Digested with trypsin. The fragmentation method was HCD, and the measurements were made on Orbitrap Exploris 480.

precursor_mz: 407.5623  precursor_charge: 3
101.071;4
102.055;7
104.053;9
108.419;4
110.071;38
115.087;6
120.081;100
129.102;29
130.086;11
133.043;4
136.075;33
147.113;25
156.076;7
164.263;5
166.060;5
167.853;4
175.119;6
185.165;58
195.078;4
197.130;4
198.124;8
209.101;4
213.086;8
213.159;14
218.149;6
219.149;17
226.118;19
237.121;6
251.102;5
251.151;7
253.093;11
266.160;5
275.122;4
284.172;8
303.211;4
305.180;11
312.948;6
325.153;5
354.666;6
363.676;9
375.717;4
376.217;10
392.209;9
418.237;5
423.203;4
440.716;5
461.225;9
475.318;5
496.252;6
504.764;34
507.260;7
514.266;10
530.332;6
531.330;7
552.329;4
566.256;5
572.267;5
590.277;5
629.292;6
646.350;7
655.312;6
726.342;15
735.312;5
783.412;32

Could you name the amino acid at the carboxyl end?
Lysine, symbol K.

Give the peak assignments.
185.17 = a2, 110.07 = immonium H, 504.76 = y8 2+, 783.41 = y6, 129.10 = y1-H2O, 147.11 = y1, 213.16 = b2, 130.09 = y1-NH3, 392.21 = y6 2+, 646.35 = y5, 531.33 = y4, 496.25 = y8-NH3 2+, 418.24 = y3, 303.21 = y2, 101.07 = immonium Q

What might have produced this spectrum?
#1 VLPQHDIDRK 0.99

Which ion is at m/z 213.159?
m/z 213.159 = b2; the first 2 residues (VL), charge 1+.

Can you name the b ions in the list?
b2.